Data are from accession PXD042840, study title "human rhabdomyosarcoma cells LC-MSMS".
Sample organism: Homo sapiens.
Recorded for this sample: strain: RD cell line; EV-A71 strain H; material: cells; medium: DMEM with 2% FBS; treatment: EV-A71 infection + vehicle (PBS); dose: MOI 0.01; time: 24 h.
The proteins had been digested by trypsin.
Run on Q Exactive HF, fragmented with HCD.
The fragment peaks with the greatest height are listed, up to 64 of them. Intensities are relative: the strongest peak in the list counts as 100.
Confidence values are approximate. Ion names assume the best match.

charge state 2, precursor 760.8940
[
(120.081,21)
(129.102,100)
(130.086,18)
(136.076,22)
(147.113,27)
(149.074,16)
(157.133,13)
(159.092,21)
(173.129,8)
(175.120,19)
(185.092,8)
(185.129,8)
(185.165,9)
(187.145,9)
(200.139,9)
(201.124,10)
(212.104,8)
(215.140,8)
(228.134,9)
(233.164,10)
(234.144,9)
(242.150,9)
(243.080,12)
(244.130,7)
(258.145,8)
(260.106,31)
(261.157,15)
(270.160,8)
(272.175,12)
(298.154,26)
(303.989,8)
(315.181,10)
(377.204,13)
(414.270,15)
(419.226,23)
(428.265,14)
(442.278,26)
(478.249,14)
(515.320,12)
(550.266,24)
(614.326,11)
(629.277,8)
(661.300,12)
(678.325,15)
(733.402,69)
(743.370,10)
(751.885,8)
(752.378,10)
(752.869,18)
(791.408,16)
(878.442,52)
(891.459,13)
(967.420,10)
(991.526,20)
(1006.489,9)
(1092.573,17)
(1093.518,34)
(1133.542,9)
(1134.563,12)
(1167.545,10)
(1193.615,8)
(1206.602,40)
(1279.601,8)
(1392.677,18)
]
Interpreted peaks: 129.10 y(1)-H2O, 130.09 y(1)-NH3, 147.11 y(1), 159.09 W immonium, 258.15 y(2)-H2O, 298.15 b(2)-NH3, 315.18 b(2), 377.20 y(3), 428.27 b(3), 478.25 y(4), 751.89 parent-H2O 2+, 752.38 parent-NH3 2+, 891.46 y(7), 1006.49 y(8), 1093.52 y(9), 1206.60 y(10), 1392.68 y(11)
Sequence: KWISDWNLTTEK - secure
PTMs: none | Elemental formula: C70H105N17O21 | Monoisotopic mass: 1519.7671 Da | Precursor mass error: +4.2 ppm | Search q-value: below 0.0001 | Taxon: Homo sapiens | Residues the ladder does not order: W6-L8, T10-E11